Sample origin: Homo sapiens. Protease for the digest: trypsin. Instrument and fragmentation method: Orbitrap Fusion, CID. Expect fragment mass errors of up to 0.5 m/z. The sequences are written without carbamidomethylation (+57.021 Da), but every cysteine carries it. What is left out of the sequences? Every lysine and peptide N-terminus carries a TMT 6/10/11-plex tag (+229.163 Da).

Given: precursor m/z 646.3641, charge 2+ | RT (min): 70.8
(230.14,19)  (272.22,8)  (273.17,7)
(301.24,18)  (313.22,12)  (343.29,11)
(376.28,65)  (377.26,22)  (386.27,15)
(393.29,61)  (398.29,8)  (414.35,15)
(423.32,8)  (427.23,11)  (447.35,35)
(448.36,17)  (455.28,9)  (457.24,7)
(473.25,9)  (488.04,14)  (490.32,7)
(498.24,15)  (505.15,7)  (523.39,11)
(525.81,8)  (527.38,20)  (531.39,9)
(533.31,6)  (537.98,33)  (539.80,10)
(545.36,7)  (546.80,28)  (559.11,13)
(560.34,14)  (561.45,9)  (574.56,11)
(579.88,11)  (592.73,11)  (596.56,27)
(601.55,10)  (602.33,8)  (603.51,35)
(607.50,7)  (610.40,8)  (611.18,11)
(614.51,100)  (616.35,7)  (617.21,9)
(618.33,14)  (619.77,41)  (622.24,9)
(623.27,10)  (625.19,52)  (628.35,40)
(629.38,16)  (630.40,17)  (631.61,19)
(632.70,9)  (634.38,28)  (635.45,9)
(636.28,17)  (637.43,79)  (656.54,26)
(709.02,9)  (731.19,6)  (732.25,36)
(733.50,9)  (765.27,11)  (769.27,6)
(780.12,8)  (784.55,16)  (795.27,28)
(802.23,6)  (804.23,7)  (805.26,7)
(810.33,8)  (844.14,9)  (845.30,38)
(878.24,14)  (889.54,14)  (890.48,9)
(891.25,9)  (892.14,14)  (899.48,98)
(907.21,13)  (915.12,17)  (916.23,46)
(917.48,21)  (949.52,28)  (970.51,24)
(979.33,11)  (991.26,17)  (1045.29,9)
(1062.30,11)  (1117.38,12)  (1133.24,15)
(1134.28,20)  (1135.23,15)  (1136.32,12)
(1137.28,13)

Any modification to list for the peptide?
No modification to report.

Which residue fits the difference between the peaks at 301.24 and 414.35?
Between the peaks lies a gap of 113.11, matching leucine or isoleucine (L/I), for which the residue mass is 113.08.

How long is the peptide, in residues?
Its length is 9 residues.

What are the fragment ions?
  393.29 y3
  636.28 y5
  765.27 y6
  301.24 b1
  414.35 b2
  527.38 b3
  784.55 b5
  899.48 b6
  970.51 b7
  490.32 y4-H2O
  618.33 y5-H2O
  386.27 a2
  637.43 parent-H2O²⁺

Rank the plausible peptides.
ALLEQDAFR
Confidence: 99%
Close rivals: none in contention

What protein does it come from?
Ankyrin repeat and BTB/POZ domain-containing protein 2 (ABTB2, Q8N961), residues 981 to 989.